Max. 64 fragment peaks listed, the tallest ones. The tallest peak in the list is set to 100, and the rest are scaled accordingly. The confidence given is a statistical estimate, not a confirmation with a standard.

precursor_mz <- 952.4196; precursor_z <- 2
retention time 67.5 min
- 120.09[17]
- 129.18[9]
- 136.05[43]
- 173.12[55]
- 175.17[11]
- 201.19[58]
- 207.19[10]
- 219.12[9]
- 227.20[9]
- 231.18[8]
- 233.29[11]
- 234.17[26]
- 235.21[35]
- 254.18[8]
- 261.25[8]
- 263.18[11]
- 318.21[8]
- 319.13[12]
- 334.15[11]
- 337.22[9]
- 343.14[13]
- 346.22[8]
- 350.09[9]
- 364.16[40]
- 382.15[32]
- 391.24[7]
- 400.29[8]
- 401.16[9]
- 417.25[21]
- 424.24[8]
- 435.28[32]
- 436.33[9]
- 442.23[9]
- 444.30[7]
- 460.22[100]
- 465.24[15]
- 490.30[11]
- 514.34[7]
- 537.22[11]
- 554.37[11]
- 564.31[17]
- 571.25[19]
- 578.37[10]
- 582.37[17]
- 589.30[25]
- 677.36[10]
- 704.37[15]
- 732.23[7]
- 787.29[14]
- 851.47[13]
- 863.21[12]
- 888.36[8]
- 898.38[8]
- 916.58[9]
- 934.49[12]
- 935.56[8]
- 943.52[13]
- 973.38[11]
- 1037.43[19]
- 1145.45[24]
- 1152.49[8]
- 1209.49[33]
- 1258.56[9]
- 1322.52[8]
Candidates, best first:
- TVYAFLGDGEM(ox)DEPESK - almost certain
Theoretical neutral mass: 1902.8193 Da | Error: +2.8 ppm | Explained intensity: 59% | Backbone bonds with an ion: 12 of 16 | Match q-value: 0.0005
Explained peaks:
- 120.09[17] Imm-F
- 129.18[9] y1-H2O
- 136.05[43] Imm-Y
- 173.12[55] a2
- 175.17[11] n/a
- 201.19[58] b2
- 207.19[10] n/a
- 219.12[9] n/a
- 227.20[9] n/a
- 231.18[8] n/a
- 233.29[11] n/a
- 234.17[26] y2
- 235.21[35] n/a
- 254.18[8] n/a
- 261.25[8] n/a
- 263.18[11] n/a
- 318.21[8] n/a
- 319.13[12] n/a
- 334.15[11] n/a
- 337.22[9] n/a
- 343.14[13] n/a
- 346.22[8] n/a
- 350.09[9] n/a
- 364.16[40] b3
- 382.15[32] n/a
- 391.24[7] n/a
- 400.29[8] n/a
- 401.16[9] n/a
- 417.25[21] b4-H2O
- 424.24[8] n/a
- 435.28[32] b4
- 436.33[9] b4 iso1
- 442.23[9] y4-H2O
- 444.30[7] n/a
- 460.22[100] y4
- 465.24[15] n/a
- 490.30[11] n/a
- 514.34[7] n/a
- 537.22[11] n/a
- 554.37[11] a5
- 564.31[17] b5-H2O
- 571.25[19] y5-H2O
- 578.37[10] n/a
- 582.37[17] b5
- 589.30[25] y5
- 677.36[10] b6-H2O
- 704.37[15] y6
- 732.23[7] n/a
- 787.29[14] n/a
- 851.47[13] y7
- 863.21[12] n/a
- 888.36[8] n/a
- 898.38[8] n/a
- 916.58[9] n/a
- 934.49[12] n/a
- 935.56[8] n/a
- 943.52[13] precursor-H2O 2+
- 973.38[11] n/a
- 1037.43[19] y9
- 1145.45[24] n/a
- 1152.49[8] y10
- 1209.49[33] y11
- 1258.56[9] n/a
- 1322.52[8] y12

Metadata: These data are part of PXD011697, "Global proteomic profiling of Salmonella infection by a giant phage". Sample source (organism): Salmonella phage SPN3US. Sample details: material: cells; medium: M9CA medium with glucose. Proteolytic enzyme: trypsin. What were the spectra measured on? Orbitrap Fusion Lumos. Fragment masses are of low resolution, good to about 0.5 m/z.